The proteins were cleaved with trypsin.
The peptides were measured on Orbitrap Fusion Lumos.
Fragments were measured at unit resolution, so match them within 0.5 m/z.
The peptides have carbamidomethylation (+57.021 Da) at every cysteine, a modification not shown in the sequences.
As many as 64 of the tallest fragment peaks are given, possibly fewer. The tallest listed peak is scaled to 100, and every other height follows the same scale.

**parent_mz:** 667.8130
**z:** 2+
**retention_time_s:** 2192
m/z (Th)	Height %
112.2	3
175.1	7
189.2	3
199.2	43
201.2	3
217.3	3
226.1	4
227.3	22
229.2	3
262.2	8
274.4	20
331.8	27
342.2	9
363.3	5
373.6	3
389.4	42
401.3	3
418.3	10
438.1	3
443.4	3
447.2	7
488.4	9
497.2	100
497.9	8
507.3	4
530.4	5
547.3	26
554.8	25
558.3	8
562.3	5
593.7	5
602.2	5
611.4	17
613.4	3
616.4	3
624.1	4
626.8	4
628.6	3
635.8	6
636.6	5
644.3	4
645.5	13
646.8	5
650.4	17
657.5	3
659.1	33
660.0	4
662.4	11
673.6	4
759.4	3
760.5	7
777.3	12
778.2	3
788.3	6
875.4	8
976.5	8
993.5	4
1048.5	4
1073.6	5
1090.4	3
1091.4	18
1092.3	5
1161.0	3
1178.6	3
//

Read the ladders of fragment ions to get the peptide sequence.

For the precursor at m/z 667.8130 in charge state 2+, the neutral mass is 1333.611 Da.

The y-ion series, read from the C-terminus, with a start of 19.018 (water plus a proton):
y1 175.1: +156.1 = R
y2 262.2: +87.1 = S
y3 418.3: +156.1 = R
y4 547.3: +129.0 = E
y5 662.4: +115.1 = D
y6 777.3: +114.9 = D
y8 993.5: +216.2 = a gap that could be D + T, or E + S
How far from the last y ion to MH+? 341.1 = a gap, left open

b ladder, starting at 1.007 for a proton, read from the N-terminus:
b2 227.3: +226.3 = a gap that could be E + P, or L/I + L/I
b3 342.2: +114.9 = D
b4 443.4: +101.2 = T
b5 558.3: +114.9 = D
b7 788.3: +230.0 = a gap that could be D + D, or E + T, or M + V
b9 1073.6: +285.3 = a gap that could be E + R, or V + W
What remains between the final b ion and the whole peptide (MH+, less water)? 243.0 = a gap that could be D + K/Q, or E + N, or G + W, or R + S

Result: [226.3]DTDDDERSR, incomplete where a mass is shown.

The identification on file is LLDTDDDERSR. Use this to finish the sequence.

LL accounts for the 226.3 gap (calc. 226.168).
Calculated mass 1333.611 Da; observed 1333.611 Da.

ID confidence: very strong
Matched peaks: y1 at 175.1; a2 at 199.2; b2 at 227.3; y2 at 262.2; y5(2+) at 331.8; b3 at 342.2; y6(2+) at 389.4; y3-17 at 401.3; y3 at 418.3; b4 at 443.4; y8-18(2+) at 488.4; y8(2+) at 497.2; y4 at 547.3; y9(2+) at 554.8; b5 at 558.3; y10(2+) at 611.4; y5-18 at 644.3; prec-18(2+) at 659.1; y5 at 662.4; y6-18 at 759.4; y6 at 777.3; y6+i at 778.2; b7 at 788.3; y7-17 at 875.4; y8-17 at 976.5; y8 at 993.5; b9 at 1073.6; y9-18 at 1090.4; y9-17 at 1091.4; y9-17+i at 1092.3